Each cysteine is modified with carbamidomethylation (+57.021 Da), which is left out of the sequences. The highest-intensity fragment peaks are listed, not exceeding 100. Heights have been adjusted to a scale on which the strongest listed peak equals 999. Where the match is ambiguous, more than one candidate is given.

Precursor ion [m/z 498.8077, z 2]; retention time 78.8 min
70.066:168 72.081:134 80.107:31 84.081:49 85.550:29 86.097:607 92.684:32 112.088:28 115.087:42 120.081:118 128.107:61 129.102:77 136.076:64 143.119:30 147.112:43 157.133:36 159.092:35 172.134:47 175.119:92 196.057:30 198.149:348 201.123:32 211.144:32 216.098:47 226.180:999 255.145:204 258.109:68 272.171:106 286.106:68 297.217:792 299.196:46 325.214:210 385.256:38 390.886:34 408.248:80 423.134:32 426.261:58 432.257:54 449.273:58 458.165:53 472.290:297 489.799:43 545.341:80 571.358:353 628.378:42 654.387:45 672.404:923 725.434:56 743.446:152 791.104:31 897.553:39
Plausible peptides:
1. KTKNRPPR 90%
Mods: none
Formula: C42H77N17O11
Theoretical neutral mass: 995.5988 Da
Precursor mass error: +2.0 ppm
Intensity explained: 15%
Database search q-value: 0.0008
From protein: Class A basic helix-loop-helix protein 15 (BHLHA15, Q7RTS1)
Residues: 2-9
Organism: Homo sapiens
Neutral mass: 995.601 Da
Explained peaks: 70.066 (Imm-P), 84.081 (Imm-K-NH3), 112.088 (Imm-R-NH3), 175.119 (y1), 255.145 (y2-NH3), 272.171 (y2), 472.290 (b4), 489.799 (parent-H2O(2+)), 628.378 (b5), 725.434 (b6)

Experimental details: Taxonomy: Homo sapiens. The proteins had been digested by trypsin. Precursors were fragmented using HCD; instrument: Q Exactive HF.